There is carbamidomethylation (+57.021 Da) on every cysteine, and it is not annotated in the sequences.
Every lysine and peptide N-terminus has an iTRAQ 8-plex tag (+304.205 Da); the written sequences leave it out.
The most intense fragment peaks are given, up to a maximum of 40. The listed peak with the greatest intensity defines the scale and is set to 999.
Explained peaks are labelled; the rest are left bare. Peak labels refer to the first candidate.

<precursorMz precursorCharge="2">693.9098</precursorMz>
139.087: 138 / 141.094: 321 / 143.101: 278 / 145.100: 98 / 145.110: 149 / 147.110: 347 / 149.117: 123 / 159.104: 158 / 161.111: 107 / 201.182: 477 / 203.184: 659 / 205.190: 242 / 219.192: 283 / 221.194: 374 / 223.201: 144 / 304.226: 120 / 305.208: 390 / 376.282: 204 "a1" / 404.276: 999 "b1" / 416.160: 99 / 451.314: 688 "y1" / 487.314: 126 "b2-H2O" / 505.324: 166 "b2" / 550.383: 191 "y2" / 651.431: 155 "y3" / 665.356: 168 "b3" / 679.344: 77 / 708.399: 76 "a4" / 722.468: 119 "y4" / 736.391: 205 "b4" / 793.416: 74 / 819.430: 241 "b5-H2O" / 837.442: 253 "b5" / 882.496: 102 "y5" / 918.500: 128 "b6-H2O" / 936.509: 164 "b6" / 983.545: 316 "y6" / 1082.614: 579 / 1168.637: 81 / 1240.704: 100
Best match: VTCATVK (confidence 0.99)
Mods: only the fixed ones; Chemical formula: C46[13C]14H107N15[15N]2O17S; Calculated monoisotopic mass: 1385.8162 Da; Share of listed intensity explained: 44%; Cleavages seen: 6 of 6; Precursor neutral mass: 1385.805 Da; Specificity: one end was not made by the enzyme

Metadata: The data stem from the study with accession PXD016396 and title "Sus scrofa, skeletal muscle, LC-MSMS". The biological source of the sample is Sus scrofa domesticus. Sample details: run type: fraction series; strain: Duroc x Landrace x Large White crossbred; material: longissimus dorsi skeletal muscle; multiplexed diets: control (1.31% lysine), lysine deficiency (0.83% lysine), lysine rescue, pooled reference; fraction: 14. The proteins were cleaved with trypsin. These are HCD spectra acquired on Orbitrap Fusion.